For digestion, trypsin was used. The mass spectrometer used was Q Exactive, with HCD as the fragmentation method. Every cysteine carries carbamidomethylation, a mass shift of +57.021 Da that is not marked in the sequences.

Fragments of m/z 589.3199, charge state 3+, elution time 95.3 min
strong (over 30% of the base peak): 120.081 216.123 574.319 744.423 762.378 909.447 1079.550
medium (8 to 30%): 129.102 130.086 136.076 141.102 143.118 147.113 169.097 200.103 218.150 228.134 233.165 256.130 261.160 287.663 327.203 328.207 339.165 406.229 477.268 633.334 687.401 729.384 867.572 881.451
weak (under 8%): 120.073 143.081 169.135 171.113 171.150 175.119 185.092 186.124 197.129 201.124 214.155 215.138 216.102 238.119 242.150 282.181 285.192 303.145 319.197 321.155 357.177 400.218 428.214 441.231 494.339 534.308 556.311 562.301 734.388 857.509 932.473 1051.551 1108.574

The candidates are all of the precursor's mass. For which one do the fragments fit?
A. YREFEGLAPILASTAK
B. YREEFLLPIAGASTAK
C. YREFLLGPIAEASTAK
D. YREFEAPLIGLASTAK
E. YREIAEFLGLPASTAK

E

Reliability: confident, 99%
Annotation:
- 147.113: y1
- 218.150: y2
- 319.197: y3
- 406.229: y4
- 477.268: y5
- 574.319: y6
- 287.663: y6(2+)
- 687.401: y7
- 744.423: y8
- 857.509: y9
- 562.301: b4
- 633.334: b5
- 762.378: b6
- 909.447: b7
- 1079.550: b9
- 129.102: y1-H2O
- 130.086: y1-NH3
- 201.124: y2-NH3
- 556.311: y6-H2O
- 303.145: b2-NH3
- 216.102: b3-H2O(2+)
- 734.388: a6
- 881.451: a7
- 1051.551: a9
- 141.102: internal-PA-CO
- 143.118: internal-LG-CO
- 169.097: internal-PA
- 171.113: internal-LG
- 233.165: internal-FL-CO
- 238.119: internal-PAS-H2O
- 256.130: internal-PAS
- 261.160: internal-FL
- 282.181: internal-LPA
- 357.177: internal-PAST
- 428.214: internal-PASTA
- 120.081: Imm-F
- 136.076: Imm-Y